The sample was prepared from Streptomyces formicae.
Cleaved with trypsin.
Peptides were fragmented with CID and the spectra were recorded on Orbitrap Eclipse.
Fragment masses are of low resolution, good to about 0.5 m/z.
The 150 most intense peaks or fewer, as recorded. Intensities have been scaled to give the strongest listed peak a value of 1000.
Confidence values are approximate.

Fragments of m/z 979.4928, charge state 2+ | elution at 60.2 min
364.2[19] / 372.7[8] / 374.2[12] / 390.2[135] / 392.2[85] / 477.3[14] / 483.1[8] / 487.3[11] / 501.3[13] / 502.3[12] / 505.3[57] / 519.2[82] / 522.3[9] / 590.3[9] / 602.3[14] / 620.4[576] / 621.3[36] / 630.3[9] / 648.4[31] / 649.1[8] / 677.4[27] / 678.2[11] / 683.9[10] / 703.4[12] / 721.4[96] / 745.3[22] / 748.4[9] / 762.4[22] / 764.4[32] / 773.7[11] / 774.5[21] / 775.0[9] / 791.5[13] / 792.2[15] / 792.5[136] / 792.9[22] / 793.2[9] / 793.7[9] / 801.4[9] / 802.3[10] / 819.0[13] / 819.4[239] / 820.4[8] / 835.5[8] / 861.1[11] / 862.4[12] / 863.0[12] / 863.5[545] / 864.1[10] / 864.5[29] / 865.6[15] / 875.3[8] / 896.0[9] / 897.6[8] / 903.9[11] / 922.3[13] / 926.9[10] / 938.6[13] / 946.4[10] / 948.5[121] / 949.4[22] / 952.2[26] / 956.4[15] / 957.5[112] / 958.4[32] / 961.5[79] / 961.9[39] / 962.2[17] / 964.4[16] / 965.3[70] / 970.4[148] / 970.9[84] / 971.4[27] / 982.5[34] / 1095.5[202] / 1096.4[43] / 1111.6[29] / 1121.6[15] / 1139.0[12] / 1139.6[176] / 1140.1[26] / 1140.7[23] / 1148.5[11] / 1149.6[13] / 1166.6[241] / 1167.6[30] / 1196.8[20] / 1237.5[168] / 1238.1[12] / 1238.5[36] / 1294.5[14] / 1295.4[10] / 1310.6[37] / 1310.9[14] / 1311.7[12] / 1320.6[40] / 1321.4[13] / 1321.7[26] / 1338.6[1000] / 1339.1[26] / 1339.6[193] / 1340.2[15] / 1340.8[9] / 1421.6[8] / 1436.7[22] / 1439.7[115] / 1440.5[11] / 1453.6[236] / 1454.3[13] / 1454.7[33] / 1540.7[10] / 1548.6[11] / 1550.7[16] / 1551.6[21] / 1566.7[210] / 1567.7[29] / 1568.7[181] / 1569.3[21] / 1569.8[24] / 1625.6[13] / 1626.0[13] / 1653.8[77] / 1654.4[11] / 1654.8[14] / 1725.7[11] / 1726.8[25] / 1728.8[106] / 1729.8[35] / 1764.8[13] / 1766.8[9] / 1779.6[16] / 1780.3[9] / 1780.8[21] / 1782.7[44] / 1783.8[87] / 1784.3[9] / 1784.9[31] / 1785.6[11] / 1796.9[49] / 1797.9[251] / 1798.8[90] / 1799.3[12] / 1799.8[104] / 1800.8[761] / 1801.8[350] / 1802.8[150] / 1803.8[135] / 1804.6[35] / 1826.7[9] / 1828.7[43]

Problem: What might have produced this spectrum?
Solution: {"[TMTpro]-SIDTAAIYGNEEGTGR": "99%"}

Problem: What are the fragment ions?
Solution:
390.2: y4
392.2: b1
505.3: b2
519.2: y5
620.4: b3
621.3: b3 isotope
648.4: y6
721.4: b4
745.3: y7-NH3
762.4: y7
764.4: a5
774.5: b5-H2O
792.5: b5
819.4: y8
820.4: y8 isotope
863.5: b6
948.5: a7
965.3: y9-NH3
970.4: parent-H2O++
982.5: y9
1095.5: y10
1096.4: y10 isotope
1111.6: a8
1139.6: b8
1166.6: y11
1167.6: y11 isotope
1237.5: y12
1310.6: b10
1320.6: y13-H2O
1338.6: y13
1436.7: y14-NH3
1439.7: b11
1453.6: y14
1551.6: b12-NH3
1566.7: y15
1567.7: y15 isotope
1568.7: b12
1726.8: b14
1783.8: b15

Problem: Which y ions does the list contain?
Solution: y4, y5, y6, y7, y8, y9, y10, y11, y12, y13, y14 and y15.

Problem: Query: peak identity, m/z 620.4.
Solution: That peak, m/z 620.4, is b3: the first 3 residues (SID), charge 1+.